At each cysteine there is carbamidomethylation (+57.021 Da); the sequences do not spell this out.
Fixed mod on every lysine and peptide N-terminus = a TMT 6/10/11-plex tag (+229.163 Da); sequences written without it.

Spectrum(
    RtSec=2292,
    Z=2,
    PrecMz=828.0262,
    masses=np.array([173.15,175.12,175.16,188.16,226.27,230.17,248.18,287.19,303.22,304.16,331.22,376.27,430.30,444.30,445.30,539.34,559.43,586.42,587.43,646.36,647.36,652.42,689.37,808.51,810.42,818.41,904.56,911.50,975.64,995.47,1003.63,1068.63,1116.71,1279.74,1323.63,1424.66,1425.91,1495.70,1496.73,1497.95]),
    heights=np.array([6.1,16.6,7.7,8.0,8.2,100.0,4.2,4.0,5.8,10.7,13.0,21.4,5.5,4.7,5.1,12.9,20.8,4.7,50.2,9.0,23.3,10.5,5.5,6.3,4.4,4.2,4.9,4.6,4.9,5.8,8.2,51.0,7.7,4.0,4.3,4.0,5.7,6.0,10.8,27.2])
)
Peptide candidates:
- KPYGVLYK | secure, 99%
Chemical formula: C72[13C]12H134N13[15N]3O17; Precursor mass error: -2.9 ppm; Matched intensity: 57%; Protein match: Ribosome production factor 2 homolog (RPF2, Q9H7B2); Protein's organism: Homo sapiens; Precursor neutral mass: 1654.038 Da; Order taken from the database: P2-Y3
Ions assigned: y1 +K 376.27; y2 +Y 539.34; y3 +L 652.42; y5 +GV 808.51; y7 +PY 1068.63; b1 +K 587.43; b4 +PYG 904.56; b5 +V 1003.63; b6 +L 1116.71; a1 559.43; a5 975.64; intact tag 230.17

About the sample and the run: Species of origin: Homo sapiens. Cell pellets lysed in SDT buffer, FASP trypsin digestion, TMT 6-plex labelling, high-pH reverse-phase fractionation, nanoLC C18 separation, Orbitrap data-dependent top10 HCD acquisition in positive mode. Sample conditions: strain: SaOS-2; material: osteosarcoma cells; tmt mix: MST4 overexpression and empty vector control, three replicates each. Proteins were proteolysed with trypsin. The measurements used Orbitrap Fusion as the mass spectrometer and HCD for fragmentation.